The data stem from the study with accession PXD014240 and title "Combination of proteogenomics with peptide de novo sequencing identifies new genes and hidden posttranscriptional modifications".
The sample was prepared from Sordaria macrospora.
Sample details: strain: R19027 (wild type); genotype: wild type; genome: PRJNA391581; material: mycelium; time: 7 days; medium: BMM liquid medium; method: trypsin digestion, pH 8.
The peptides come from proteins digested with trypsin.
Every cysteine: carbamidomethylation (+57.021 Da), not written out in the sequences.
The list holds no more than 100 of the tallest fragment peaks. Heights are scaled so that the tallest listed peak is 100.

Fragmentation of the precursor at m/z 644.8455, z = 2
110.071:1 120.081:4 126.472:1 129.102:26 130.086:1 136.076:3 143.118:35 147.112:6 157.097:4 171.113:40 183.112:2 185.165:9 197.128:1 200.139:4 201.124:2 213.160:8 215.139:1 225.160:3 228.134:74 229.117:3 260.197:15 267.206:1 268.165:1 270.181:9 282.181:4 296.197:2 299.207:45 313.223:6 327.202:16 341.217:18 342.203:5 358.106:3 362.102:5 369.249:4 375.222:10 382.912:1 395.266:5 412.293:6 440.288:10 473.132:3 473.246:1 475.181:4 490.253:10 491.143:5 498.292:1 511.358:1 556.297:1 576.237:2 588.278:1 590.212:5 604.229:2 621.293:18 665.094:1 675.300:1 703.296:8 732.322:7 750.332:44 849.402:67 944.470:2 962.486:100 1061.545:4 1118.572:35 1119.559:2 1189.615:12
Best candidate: VAGVLVEMDDLK
How sure: 0.99
Mods: none; Chemical formula: C56H97N13O19S; Calculated monoisotopic mass: 1287.6744 Da; Intensity explained: 90%; Bond coverage: 11 of 11; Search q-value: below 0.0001; From protein: Tetratricopeptide repeat protein 15 (SMACR_01102, A0A8S8ZTX9); Taxon: Sordaria macrospora; Observed mass: 1287.676 Da
Fragment assignments: 147.112 y1; 260.197 y2; 375.222 y3; 490.253 y4; 621.293 y5; 750.332 y6; 849.402 y7; 962.486 y8; 1061.545 y9; 1118.572 y10; 1189.615 y11; 171.113 b2; 228.134 b3; 327.202 b4; 440.288 b5; 129.102 y1-H2O; 130.086 y1-NH3; 732.322 y6-H2O; 944.470 y8-H2O; 143.118 a2; 200.139 a3; 299.207 a4; 412.293 a5; 157.097 GV internal; 185.165 VL-CO internal; 201.124 VE-CO internal; 213.160 VL internal; 229.117 VE internal; 270.181 GVL internal; 341.217 AGVL internal; 342.203 LVE internal; 362.102 MDD internal; 369.249 GVLV internal; 491.143 EMDD internal